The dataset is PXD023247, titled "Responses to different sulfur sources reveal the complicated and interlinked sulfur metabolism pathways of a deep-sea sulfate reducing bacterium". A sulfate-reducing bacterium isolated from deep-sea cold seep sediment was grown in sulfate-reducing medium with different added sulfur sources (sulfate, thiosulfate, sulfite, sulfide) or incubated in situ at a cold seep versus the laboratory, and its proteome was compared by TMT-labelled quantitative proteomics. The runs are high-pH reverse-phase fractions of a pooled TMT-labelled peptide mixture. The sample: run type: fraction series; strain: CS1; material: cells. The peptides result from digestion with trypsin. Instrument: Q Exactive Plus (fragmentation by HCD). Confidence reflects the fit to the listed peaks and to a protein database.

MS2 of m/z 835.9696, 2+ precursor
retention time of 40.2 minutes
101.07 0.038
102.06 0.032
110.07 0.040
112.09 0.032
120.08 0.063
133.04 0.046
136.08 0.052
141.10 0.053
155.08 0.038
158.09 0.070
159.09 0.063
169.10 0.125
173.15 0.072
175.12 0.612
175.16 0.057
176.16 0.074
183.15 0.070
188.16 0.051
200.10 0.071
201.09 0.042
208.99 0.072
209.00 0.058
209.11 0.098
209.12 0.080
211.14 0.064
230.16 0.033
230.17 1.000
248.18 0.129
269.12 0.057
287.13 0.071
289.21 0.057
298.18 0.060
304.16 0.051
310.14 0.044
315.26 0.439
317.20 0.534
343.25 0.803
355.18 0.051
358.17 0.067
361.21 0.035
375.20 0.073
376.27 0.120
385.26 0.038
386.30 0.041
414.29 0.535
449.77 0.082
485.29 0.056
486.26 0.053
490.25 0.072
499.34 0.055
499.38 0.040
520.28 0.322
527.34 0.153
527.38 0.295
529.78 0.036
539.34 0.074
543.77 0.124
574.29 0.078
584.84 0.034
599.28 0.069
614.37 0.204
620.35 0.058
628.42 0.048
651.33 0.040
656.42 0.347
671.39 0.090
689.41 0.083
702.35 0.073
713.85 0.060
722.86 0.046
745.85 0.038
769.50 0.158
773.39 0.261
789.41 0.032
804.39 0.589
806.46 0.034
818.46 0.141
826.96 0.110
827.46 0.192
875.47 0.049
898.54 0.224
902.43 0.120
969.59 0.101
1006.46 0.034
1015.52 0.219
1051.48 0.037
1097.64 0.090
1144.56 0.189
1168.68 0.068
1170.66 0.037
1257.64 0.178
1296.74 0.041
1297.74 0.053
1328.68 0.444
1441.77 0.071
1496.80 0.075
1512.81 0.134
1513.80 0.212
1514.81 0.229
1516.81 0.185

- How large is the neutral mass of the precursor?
  With 1.00728 as the proton mass, (m/z − 1.00728) × 2 = 1669.925 Da.

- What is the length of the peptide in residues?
  The peptide is 13 residues long.

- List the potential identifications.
  [TMT6plex]-IALELEAQAQAER (99%)

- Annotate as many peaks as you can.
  [(101.07, "imm Q"), (102.06, "imm E"), (112.09, "imm R-NH3"), (158.09, "y1-NH3"), (175.12, "y1"), (200.10, "internal-AQ"), (201.09, "internal-EA"), (230.17, "cleaved tag"), (287.13, "y2-NH3"), (304.16, "y2"), (315.26, "a1"), (343.25, "b1"), (358.17, "y3-NH3"), (375.20, "y3"), (386.30, "a2"), (414.29, "b2"), (499.38, "a3"), (527.38, "b3"), (574.29, "y5"), (628.42, "a4"), (656.42, "b4"), (702.35, "y6"), (769.50, "b5"), (773.39, "y7"), (826.96, "parent-H2O^2"), (827.46, "parent-NH3^2"), (898.54, "b6"), (902.43, "y8"), (969.59, "b7"), (1015.52, "y9"), (1097.64, "b8"), (1144.56, "y10"), (1168.68, "b9"), (1257.64, "y11"), (1296.74, "b10"), (1297.74, "b10 M+1"), (1328.68, "y12")]

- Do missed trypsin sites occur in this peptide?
  The peptide contains none.

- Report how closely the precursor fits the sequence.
  By calculation the m/z is 835.9674, which means an error of +2.7 ppm.